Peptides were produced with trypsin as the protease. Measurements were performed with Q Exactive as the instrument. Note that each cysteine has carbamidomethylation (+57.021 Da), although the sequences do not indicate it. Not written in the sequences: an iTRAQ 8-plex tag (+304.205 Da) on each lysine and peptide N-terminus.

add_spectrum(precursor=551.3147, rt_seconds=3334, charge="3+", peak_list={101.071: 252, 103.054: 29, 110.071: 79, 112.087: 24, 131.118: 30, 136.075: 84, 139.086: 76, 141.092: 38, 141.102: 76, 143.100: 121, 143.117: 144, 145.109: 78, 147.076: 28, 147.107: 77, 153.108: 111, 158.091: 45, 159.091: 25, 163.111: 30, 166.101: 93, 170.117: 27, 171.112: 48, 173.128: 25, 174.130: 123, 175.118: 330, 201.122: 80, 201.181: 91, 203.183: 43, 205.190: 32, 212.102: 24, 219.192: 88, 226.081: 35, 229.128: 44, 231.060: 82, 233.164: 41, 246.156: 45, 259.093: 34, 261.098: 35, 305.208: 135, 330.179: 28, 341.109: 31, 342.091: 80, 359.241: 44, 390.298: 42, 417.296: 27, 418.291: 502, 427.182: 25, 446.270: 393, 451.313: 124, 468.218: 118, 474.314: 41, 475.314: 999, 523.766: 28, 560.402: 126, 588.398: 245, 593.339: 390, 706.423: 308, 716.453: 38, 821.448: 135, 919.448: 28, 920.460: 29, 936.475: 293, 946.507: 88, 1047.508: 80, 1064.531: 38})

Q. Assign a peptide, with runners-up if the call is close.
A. LGLQN[+0.9840]DLFSLAR (prob. 99%)

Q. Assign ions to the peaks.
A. b2 at 475.314; b1 at 418.291; y4 at 446.270; y5 at 593.339; y1 at 175.118; y6 at 706.423; y8 at 936.475; immonium Q at 101.071; b3 at 588.398; int. GL-CO at 143.117; intact tag at 305.208; y7 at 821.448; a3 at 560.402; b6 at 946.507; int. N[+0.9840]D at 231.060; int. SL at 201.122; y9-NH3 at 1047.508; int. GL at 171.112; y2 at 246.156; y1-NH3 at 158.091; y2-NH3 at 229.128; y3 at 359.241; a1 at 390.298; b4 at 716.453; y9 at 1064.531; y8-NH3 13C at 920.460; y9-H2O²⁺ at 523.766; y8-NH3 at 919.448; int. SL-CO at 173.128; immonium R-NH3 at 112.087

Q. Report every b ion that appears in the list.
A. b1, b2, b3, b4 and b6.

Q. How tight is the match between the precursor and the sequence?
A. The m/z should be 551.3155 in theory, so the error is -1.5 ppm.

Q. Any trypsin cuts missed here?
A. The peptide contains none.